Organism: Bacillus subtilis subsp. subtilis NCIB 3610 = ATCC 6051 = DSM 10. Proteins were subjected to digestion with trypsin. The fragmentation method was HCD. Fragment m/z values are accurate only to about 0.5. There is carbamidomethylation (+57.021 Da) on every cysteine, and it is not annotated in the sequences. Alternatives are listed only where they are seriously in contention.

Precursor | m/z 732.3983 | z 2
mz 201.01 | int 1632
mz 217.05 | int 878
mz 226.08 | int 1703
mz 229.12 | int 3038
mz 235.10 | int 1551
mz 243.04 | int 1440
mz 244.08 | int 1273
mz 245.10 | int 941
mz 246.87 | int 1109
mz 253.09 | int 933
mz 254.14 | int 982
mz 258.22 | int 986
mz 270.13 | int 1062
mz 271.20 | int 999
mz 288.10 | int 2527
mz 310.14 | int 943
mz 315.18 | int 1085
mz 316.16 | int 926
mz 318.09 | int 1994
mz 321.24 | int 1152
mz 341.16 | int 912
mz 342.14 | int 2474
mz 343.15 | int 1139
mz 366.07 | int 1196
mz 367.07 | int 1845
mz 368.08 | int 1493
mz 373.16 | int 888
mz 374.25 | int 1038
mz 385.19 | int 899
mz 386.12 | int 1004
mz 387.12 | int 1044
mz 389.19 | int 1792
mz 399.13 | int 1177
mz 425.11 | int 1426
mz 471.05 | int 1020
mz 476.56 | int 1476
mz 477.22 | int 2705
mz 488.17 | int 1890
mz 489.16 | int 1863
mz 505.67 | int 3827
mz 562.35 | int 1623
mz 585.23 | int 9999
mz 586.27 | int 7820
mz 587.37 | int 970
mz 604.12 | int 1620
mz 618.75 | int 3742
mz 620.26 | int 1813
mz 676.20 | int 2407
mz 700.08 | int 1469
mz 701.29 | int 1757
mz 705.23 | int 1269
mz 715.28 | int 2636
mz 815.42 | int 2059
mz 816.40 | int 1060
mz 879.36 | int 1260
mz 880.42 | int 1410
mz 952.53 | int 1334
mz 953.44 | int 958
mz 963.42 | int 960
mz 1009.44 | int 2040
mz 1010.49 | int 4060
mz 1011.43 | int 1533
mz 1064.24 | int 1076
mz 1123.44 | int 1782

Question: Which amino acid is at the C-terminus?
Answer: Arginine (R).

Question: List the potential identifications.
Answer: LDILGHDDPTVIR
Reliability: firm

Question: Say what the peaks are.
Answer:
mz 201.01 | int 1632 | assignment a2
mz 217.05 | int 878 | assignment none
mz 226.08 | int 1703 | assignment none
mz 229.12 | int 3038 | assignment b2
mz 235.10 | int 1551 | assignment none
mz 243.04 | int 1440 | assignment none
mz 244.08 | int 1273 | assignment none
mz 245.10 | int 941 | assignment none
mz 246.87 | int 1109 | assignment none
mz 253.09 | int 933 | assignment none
mz 254.14 | int 982 | assignment none
mz 258.22 | int 986 | assignment none
mz 270.13 | int 1062 | assignment y2-H2O
mz 271.20 | int 999 | assignment none
mz 288.10 | int 2527 | assignment y2
mz 310.14 | int 943 | assignment none
mz 315.18 | int 1085 | assignment none
mz 316.16 | int 926 | assignment none
mz 318.09 | int 1994 | assignment none
mz 321.24 | int 1152 | assignment none
mz 341.16 | int 912 | assignment none
mz 342.14 | int 2474 | assignment b3
mz 343.15 | int 1139 | assignment none
mz 366.07 | int 1196 | assignment none
mz 367.07 | int 1845 | assignment none
mz 368.08 | int 1493 | assignment none
mz 373.16 | int 888 | assignment none
mz 374.25 | int 1038 | assignment none
mz 385.19 | int 899 | assignment none
mz 386.12 | int 1004 | assignment none
mz 387.12 | int 1044 | assignment y3
mz 389.19 | int 1792 | assignment none
mz 399.13 | int 1177 | assignment none
mz 425.11 | int 1426 | assignment none
mz 471.05 | int 1020 | assignment none
mz 476.56 | int 1476 | assignment none
mz 477.22 | int 2705 | assignment none
mz 488.17 | int 1890 | assignment y4
mz 489.16 | int 1863 | assignment none
mz 505.67 | int 3827 | assignment y9++
mz 562.35 | int 1623 | assignment none
mz 585.23 | int 9999 | assignment y5
mz 586.27 | int 7820 | assignment none
mz 587.37 | int 970 | assignment none
mz 604.12 | int 1620 | assignment none
mz 618.75 | int 3742 | assignment y11++
mz 620.26 | int 1813 | assignment none
mz 676.20 | int 2407 | assignment none
mz 700.08 | int 1469 | assignment none
mz 701.29 | int 1757 | assignment none
mz 705.23 | int 1269 | assignment none
mz 715.28 | int 2636 | assignment none
mz 815.42 | int 2059 | assignment y7
mz 816.40 | int 1060 | assignment y7 M+1
mz 879.36 | int 1260 | assignment b8
mz 880.42 | int 1410 | assignment none
mz 952.53 | int 1334 | assignment y8
mz 953.44 | int 958 | assignment y8 M+1
mz 963.42 | int 960 | assignment none
mz 1009.44 | int 2040 | assignment y9
mz 1010.49 | int 4060 | assignment none
mz 1011.43 | int 1533 | assignment none
mz 1064.24 | int 1076 | assignment none
mz 1123.44 | int 1782 | assignment none

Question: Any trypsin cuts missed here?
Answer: Zero.

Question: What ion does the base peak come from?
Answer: The peak at m/z 585.23 belongs to y5, i.e. the last 5 residues (PTVIR), charge 1+.

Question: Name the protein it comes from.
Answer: DNA polymerase III PolC-type (polC, P13267), residues 1090 to 1102.